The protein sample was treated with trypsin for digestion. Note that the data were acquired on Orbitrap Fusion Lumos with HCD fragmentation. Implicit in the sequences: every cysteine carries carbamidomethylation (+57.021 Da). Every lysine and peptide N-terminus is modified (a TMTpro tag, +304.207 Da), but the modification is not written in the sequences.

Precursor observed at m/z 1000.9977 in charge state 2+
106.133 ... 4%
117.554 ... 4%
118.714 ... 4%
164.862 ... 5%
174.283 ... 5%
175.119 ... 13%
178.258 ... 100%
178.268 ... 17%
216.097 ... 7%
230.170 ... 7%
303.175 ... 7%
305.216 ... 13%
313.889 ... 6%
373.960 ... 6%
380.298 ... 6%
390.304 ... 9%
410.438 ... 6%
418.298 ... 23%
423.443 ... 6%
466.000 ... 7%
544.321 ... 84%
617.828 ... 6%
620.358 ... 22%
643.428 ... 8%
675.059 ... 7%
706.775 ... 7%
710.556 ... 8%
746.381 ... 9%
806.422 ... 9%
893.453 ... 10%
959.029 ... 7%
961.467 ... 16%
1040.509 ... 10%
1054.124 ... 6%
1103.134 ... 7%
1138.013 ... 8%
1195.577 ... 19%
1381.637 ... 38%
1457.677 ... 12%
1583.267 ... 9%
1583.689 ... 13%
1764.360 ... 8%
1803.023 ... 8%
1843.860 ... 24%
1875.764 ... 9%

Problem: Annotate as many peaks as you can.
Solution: 175.119 y1, 303.175 y3, 544.321 y5, 746.381 y7, 961.467 y9, 1195.577 y11, 1381.637 y13, 1583.689 y15, 418.298 b1, 620.358 b3, 806.422 b5, 893.453 b6, 1040.509 b7, 1457.677 b11, 390.304 a1, 216.097 SQ internal, 305.216 whole tag

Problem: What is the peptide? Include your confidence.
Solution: LSDGESFSQSDLQAGR 0.99

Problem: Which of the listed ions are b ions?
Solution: b1, b3, b5, b6, b7 and b11.

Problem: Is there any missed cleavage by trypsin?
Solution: It has none.

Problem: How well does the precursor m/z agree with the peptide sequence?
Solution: We calculate m/z 1000.9959, so the error is +1.8 ppm.

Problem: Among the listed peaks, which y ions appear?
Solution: y1, y3, y5, y7, y9, y11, y13 and y15.